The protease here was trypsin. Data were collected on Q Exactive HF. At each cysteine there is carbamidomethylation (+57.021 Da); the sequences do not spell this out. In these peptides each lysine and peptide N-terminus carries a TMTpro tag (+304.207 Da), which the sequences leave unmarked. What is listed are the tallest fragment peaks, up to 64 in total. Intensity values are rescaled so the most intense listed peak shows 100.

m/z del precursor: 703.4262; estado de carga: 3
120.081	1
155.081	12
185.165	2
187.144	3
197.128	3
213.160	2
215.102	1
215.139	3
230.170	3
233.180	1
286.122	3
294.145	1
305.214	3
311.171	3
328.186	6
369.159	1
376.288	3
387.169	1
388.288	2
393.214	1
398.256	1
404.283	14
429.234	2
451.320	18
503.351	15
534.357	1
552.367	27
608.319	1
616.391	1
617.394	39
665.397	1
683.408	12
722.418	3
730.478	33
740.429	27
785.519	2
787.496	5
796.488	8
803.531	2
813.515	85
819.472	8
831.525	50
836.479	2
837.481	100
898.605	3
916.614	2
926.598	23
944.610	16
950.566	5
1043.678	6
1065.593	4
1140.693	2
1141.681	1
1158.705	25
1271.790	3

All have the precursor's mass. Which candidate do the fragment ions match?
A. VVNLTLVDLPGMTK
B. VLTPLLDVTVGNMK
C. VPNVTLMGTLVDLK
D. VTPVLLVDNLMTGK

Choose A, VVNLTLVDLPGMTK. Matched b and y ions by option: 16 for A, 2 for B, 2 for C and 3 for D.

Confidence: near certain
Peak annotations:
155.081: PG internal
185.165: LV-CO internal
187.144: LT-CO internal
197.128: LT-H2O internal
213.160: LV internal
215.102: VD internal
215.139: LT internal
286.122: PGM internal
305.214: whole tag
328.186: LVD internal
376.288: a1
387.169: PGMT internal
404.283: b1
429.234: TLVD internal
451.320: y1
503.351: b2
534.357: y2-H2O
552.367: y2
617.394: b3
665.397: y3-H2O
683.408: y3
722.418: y4-H2O
730.478: b4
740.429: y4
803.531: a5
813.515: b5-H2O
819.472: y5-H2O
831.525: b5
837.481: y5
916.614: a6
926.598: b6-H2O
944.610: b6
950.566: y6
1043.678: b7
1065.593: y7
1140.693: b8-H2O
1141.681: b8-NH3
1158.705: b8
1271.790: b9